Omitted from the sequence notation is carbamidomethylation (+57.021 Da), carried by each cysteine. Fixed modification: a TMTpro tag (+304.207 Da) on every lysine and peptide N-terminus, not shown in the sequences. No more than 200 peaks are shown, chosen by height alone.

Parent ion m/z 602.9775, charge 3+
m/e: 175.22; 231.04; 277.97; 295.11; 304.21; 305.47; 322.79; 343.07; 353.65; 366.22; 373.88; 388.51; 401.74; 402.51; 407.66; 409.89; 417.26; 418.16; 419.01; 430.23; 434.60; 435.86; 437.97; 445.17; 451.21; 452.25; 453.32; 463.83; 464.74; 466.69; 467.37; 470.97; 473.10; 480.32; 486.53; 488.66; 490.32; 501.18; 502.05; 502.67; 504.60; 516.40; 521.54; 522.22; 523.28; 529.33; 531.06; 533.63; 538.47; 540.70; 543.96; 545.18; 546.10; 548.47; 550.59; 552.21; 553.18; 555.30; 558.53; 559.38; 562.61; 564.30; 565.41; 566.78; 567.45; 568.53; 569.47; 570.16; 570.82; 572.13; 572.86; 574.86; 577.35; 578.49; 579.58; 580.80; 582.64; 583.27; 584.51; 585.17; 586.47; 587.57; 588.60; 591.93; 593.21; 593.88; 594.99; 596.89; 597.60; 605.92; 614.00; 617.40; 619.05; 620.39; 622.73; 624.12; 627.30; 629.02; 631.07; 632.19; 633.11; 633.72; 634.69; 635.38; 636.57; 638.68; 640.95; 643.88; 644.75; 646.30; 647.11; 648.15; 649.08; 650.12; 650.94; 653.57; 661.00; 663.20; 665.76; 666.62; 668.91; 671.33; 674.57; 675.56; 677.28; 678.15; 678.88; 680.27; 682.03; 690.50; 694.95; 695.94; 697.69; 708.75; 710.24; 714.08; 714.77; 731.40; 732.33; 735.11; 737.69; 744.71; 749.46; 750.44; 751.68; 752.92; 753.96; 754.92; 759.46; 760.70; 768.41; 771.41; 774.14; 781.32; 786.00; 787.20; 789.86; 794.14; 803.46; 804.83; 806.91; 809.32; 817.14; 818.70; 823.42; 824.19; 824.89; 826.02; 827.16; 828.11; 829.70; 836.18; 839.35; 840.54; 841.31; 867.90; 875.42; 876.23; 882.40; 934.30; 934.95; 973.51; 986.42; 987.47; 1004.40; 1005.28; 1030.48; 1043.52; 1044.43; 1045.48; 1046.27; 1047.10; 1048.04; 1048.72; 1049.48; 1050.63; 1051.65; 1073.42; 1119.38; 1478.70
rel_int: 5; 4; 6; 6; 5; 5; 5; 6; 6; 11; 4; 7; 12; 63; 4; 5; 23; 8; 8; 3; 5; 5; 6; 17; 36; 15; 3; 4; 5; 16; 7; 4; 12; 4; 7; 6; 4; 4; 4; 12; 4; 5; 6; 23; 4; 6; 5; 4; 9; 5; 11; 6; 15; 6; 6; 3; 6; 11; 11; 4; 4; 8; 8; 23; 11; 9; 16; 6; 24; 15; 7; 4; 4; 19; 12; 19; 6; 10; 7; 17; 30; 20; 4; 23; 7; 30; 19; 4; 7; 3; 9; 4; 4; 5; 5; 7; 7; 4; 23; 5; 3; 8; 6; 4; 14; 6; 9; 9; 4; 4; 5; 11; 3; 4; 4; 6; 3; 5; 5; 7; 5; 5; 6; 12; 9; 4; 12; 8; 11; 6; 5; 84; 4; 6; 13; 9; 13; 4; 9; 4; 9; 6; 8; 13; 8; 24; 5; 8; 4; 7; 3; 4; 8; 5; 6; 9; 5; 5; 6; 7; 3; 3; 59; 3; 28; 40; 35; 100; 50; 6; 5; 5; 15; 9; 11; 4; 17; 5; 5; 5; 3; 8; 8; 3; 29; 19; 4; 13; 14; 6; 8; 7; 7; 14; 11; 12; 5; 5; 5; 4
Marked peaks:
- b9^2+, 695.94
- b4^2+ or y6^2+, 402.51
- b11^2+, 817.14
- y8, 1004.40
- y3, 417.26
- b7^2+, 566.78
- y8 iso1, 1005.28
- y7, 875.42
- b5^2+, 466.69
- y4, 546.10
- y8^2+ or b6^2+, 502.67
- y5, 675.56
- y3 iso1, 418.16
- b4, 803.46
- y1, 175.22
- y7 iso1, 876.23
- y2, 304.21
Plausible peptides:
* RQVDEAEEEIER - good
Modifications: only the fixed ones
Formula: C68[13C]7H124N20[15N]2O29
Monoisotopic mass: 1805.9080 Da
Precursor error: +1.5 ppm
Backbone bonds with an ion: 7 of 11
Organism: Mus musculus
Order not shown by the fragments: R1-D4, A6-E7

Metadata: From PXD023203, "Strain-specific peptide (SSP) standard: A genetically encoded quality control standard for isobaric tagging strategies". Organism: Mus musculus. The sample: material: liver; mixed channels: liver from 8 mouse strains (129S1/SvImJ, A/J, C57BL/6J, CAST/EiJ, NOD/ShiLtJ, NZO/HlLtJ, PWK/PhJ, WSB/EiJ). Proteolysis: trypsin. Instrument = Orbitrap Eclipse; fragmentation = CID. Fragment masses are of low resolution, good to about 0.5 m/z.